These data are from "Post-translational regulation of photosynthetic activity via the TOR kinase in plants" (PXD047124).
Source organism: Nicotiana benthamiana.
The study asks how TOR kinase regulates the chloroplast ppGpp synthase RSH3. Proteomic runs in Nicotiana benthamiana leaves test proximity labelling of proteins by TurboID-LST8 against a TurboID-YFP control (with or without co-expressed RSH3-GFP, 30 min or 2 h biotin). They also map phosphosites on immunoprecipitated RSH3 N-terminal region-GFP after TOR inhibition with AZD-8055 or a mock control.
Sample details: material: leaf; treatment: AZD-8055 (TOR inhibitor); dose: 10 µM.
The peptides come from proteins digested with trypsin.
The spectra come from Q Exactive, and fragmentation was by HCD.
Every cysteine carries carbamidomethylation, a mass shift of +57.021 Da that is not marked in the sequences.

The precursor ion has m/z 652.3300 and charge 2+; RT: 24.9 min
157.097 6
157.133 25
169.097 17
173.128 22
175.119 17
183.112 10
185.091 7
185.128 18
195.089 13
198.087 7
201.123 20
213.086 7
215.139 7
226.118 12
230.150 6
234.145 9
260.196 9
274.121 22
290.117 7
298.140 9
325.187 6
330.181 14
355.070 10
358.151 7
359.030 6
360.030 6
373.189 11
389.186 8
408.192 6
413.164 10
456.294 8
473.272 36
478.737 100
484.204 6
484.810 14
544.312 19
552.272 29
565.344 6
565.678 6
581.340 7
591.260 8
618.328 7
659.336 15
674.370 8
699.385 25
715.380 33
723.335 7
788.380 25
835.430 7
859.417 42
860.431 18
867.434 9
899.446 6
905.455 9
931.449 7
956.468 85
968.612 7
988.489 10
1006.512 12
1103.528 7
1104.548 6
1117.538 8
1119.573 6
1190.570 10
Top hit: ISFPAEDAPAASK
Est. probability: 0.99
Modifications: none
Theoretical neutral mass: 1302.6456 Da
Error: -0.1 ppm
Intensity explained: 52%
Precursor neutral mass: 1302.645 Da
Annotated peaks:
169.097: int. PA
173.128: a2
183.112: b2-18
201.123: b2
234.145: y2
298.140: int. PAE
330.181: b3-18
413.164: int. PAED
473.272: y5
478.737: y10^2
484.204: int. PAEDA
544.312: y6
552.272: y11^2
659.336: y7
788.380: y8
859.417: y9
956.468: y10
1103.528: y11
1190.570: y12